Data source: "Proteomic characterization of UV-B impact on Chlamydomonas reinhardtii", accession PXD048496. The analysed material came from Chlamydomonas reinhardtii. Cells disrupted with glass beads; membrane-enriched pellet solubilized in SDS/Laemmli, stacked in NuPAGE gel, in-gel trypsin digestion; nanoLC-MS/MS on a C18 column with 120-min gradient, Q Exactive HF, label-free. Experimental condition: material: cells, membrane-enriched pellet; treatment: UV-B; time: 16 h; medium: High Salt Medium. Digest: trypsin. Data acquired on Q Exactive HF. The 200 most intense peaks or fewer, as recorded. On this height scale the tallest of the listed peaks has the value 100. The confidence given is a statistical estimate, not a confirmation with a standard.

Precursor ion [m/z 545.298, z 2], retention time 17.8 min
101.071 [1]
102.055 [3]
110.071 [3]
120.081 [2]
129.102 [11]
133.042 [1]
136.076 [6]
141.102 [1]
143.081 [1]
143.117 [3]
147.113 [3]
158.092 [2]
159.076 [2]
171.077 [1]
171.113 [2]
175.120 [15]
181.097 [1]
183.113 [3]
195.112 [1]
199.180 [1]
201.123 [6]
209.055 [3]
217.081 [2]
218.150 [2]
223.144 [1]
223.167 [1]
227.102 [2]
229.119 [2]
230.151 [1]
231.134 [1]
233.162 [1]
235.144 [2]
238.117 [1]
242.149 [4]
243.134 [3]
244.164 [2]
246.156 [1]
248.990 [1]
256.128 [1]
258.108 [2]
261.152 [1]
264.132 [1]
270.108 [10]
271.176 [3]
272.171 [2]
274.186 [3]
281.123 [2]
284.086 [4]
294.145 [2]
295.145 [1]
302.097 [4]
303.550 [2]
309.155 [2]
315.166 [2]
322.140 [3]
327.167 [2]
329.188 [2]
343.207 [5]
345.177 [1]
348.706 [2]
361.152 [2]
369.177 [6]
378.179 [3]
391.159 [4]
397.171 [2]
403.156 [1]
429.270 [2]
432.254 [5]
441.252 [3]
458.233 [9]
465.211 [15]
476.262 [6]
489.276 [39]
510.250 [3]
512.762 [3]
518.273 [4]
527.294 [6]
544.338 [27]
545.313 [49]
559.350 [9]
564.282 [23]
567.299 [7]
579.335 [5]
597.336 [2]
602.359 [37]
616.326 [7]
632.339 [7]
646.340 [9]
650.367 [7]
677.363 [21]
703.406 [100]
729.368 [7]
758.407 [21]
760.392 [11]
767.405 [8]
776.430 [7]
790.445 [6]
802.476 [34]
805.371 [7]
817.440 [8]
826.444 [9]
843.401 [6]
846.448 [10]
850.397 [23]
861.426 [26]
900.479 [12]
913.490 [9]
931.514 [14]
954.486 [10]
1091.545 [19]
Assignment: ASEVTLGGSIR
Confidence: secure
Chemical formula: C45H80N14O17 | Share of listed intensity explained: 33% | Bonds covered: 7 of 10 | Protein: Uncharacterized protein (CHLRE_04g217933v5, A0A2K3DTG8)
Peaks accounted for: 175.120 = y1 | 432.254 = y4 | 489.276 = y5 | 602.359 = y6 | 703.406 = y7 | 802.476 = y8 | 931.514 = y9 | 159.076 = b2 | 158.092 = y1-NH3 | 271.176 = y2-NH3 | 270.108 = b3-H2O | 369.177 = b4-H2O | 315.166 = int. LGGS | 102.055 = E immonium